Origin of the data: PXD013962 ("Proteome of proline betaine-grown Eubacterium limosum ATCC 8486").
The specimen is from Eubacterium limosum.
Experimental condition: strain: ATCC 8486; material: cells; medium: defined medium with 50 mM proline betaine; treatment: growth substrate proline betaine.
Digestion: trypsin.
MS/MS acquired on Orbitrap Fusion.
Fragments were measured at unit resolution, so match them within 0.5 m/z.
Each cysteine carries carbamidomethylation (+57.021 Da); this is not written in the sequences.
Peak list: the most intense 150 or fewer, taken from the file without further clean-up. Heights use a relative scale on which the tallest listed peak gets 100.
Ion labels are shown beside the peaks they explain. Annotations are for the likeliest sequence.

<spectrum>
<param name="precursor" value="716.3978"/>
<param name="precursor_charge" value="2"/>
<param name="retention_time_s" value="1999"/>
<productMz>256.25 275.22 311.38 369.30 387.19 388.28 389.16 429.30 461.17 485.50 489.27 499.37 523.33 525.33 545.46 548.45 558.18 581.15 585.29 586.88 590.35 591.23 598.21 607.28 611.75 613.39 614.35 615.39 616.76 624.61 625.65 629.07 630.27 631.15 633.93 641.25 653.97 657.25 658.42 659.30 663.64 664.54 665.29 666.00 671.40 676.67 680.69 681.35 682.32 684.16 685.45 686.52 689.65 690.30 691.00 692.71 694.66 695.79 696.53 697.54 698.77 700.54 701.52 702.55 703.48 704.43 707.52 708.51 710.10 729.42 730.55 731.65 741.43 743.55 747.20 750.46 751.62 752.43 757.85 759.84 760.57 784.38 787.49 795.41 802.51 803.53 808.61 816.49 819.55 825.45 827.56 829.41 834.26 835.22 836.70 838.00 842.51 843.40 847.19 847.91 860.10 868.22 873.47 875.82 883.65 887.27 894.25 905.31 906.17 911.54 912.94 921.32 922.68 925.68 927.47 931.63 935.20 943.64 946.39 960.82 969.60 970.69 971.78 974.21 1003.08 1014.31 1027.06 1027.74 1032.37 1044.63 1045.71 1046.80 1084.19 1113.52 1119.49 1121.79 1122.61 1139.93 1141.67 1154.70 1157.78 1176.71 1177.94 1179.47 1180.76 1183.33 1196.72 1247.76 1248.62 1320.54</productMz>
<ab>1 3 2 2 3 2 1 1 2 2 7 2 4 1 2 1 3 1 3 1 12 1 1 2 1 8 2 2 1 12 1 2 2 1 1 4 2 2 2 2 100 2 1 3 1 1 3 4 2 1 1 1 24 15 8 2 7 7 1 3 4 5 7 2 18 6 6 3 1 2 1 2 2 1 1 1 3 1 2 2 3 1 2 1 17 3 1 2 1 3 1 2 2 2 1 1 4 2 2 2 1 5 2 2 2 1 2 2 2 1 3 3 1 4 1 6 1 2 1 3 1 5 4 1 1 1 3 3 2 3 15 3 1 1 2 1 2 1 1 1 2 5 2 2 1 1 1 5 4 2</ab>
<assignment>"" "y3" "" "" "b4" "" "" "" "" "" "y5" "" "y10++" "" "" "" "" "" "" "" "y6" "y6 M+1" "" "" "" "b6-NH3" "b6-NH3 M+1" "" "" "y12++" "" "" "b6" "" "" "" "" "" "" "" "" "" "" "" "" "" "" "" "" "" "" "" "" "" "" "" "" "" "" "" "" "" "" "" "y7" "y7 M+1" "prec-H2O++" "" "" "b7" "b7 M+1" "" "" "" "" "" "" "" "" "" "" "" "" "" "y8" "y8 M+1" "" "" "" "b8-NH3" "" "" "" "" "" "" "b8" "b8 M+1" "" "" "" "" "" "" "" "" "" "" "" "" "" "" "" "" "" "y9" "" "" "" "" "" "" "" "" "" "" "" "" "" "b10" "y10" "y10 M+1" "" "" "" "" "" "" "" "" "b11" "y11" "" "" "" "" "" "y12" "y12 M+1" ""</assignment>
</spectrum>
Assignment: LAAMNEVLTTLGAK
Estimated probability: 99%
Molecular formula: C62H110N16O20S
Mass error: +0.5 ppm
Bonds covered: 10 of 13
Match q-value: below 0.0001
Organism: Eubacterium limosum
Measured neutral mass: 1430.781 Da
Order not fixed by the main ion series: L1-A2, G12-K14